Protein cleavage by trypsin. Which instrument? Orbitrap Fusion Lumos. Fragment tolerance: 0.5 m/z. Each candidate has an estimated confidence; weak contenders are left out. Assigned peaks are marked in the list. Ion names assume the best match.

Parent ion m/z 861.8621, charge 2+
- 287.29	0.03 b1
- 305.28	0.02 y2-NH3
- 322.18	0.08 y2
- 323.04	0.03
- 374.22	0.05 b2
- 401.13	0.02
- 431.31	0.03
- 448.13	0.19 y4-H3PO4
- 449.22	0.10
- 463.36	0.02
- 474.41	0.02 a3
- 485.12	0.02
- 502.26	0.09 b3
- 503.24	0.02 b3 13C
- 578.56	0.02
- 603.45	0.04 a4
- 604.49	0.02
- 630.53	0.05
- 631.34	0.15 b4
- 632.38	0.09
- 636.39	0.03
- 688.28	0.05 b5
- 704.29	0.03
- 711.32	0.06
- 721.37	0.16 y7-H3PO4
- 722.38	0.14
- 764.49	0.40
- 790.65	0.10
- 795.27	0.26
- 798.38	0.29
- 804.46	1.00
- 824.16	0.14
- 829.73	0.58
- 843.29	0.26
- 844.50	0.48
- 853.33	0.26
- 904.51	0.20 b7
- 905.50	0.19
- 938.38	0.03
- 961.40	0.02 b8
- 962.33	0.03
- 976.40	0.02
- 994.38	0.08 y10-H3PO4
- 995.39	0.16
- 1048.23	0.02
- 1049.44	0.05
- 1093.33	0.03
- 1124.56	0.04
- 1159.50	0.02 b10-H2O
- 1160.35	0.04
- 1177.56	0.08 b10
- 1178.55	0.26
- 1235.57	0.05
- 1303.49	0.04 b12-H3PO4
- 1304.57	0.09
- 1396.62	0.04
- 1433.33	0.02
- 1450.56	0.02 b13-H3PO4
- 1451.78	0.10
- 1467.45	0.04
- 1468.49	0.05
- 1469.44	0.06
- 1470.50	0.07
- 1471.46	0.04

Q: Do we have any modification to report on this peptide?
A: Yes, record a TMT 6/10/11-plex tag on the N-terminus and phosphorylation on S12.

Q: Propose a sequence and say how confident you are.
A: (+229.16)-GSQEGSEGSEGS(+79.97)FR
Probability: 98%
Also possible: n/a

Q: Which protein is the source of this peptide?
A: Forkhead box protein N3 (FOXN3, O00409), residues 372 to 385.

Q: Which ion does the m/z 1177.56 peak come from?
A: m/z 1177.56 is b10: the first 10 residues (GSQEGSEGSE), charge 1+.

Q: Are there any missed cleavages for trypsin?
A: There are none.